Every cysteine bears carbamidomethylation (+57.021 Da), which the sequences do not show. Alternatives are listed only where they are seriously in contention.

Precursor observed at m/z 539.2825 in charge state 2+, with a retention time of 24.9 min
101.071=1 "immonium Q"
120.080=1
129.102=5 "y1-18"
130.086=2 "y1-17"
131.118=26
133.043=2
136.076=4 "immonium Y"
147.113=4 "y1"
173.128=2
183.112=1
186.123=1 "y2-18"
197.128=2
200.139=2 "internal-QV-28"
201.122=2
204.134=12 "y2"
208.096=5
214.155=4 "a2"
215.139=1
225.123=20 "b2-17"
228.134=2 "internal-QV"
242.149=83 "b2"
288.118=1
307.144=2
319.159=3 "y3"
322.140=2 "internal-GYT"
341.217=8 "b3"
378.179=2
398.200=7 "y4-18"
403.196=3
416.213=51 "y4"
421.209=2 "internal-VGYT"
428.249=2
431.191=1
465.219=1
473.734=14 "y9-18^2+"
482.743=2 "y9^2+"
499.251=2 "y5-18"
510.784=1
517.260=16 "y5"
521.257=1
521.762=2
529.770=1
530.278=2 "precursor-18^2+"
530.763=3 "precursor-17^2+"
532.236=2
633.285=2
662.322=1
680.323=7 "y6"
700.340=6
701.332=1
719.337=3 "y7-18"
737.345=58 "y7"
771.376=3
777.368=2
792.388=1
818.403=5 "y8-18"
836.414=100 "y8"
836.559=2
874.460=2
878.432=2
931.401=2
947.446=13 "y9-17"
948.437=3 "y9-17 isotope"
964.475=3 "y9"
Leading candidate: LQVGYTPDGK (prob. 99%)
Mods: none
Share of listed intensity explained: 83%
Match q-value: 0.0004
Termini: one end was not made by the enzyme

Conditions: Synthetic tryptic peptide pools, 1 h LC gradient, Orbitrap Fusion Lumos, DDA with HCD, ion trap CID, ETD fragmentation methods. Conditions of this sample: run type: standard; material: synthetic tryptic peptide pool. Fragmentation mode: HCD. Sample: chemically synthesised peptides.